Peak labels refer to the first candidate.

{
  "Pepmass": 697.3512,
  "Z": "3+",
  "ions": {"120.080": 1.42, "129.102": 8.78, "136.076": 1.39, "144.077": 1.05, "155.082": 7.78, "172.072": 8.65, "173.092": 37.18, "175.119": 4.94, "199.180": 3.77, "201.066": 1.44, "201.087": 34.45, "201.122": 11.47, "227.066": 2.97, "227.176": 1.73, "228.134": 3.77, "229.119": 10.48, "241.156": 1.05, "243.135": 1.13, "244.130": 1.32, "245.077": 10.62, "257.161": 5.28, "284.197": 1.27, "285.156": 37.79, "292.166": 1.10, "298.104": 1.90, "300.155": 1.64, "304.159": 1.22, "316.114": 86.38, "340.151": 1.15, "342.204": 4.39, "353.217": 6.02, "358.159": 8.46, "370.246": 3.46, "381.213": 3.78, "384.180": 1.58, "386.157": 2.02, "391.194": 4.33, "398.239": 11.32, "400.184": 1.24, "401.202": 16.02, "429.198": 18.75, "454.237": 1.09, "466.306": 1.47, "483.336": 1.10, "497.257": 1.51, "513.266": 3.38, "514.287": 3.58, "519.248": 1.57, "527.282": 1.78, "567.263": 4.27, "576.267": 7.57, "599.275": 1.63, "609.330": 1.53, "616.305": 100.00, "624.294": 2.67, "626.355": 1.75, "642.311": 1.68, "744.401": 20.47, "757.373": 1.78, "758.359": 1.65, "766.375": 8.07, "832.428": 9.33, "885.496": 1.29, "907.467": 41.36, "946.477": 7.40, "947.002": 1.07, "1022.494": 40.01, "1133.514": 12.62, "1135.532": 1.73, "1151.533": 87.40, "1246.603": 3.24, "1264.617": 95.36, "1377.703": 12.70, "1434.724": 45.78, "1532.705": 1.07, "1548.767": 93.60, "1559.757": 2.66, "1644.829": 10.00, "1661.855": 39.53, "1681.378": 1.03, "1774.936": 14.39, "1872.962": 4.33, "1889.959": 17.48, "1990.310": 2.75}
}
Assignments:
y1 +R 175.119
y2 +E 304.159
y3 +S 391.194
y4 +Q 519.248
y5 +P 616.305
y6 +K 744.401
y7 +Y 907.467
y7^2 454.237
y8 +D 1022.494
y9 +E 1151.533
y9^2 576.267
y10 +I 1264.617
y11 +L 1377.703
y12 +G 1434.724
y13 +N 1548.767
y14 +I 1661.855
y15 +L 1774.936
y16 +D 1889.959
b2 +AE 201.087
b3 +D 316.114
b4 +L 429.198
y5-NH3 599.275
y9-H2O 1133.514
y9-H2O^2 567.263
y10-H2O 1246.603
y10-NH3^2 624.294
y13-NH3^2 766.375
y14-NH3 1644.829
b3-H2O 298.104
a2 173.092
a4 401.202
int(NG-CO) 144.077
int(NG) 172.072
int(LI-CO) 199.180
int(DL-CO) 201.122
int(ED-H2O) 227.066
int(LI) 227.176
int(IN) 228.134
int(DL) 229.119
int(IE) 243.135
int(ED) 245.077
int(GLI) 284.197
int(ING) 285.156
int(YK) 292.166
int(EDL-H2O) 340.151
int(DLI) 342.204
int(EDL) 358.159
int(LING) 398.239
immonium Y 136.076
Best match: AEDLINGLIEDYKPQSER, 0.99
Modified residues: none | Monoisotopic mass: 2089.0328 Da | Bond coverage: 16 of 17 | From protein: RNA helicase (LOC113499171, A0A7E5W479) | Protein's organism: Trichoplusia ni | Neutral mass: 2089.032 Da | Order not shown by the fragments: A1-E2

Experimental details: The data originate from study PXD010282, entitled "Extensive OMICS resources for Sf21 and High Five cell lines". Organisms in this study: Spodoptera frugiperda and Trichoplusia ni. Recorded for this sample: strain: High Five; material: cells; extract: tryptic peptides, high pH reversed-phase prefractionated; method: MaxQuant Andromeda peak list, HCD FTMS. The proteins underwent trypsin digestion. Charge deconvolution was applied to those fragments whose charge was readable.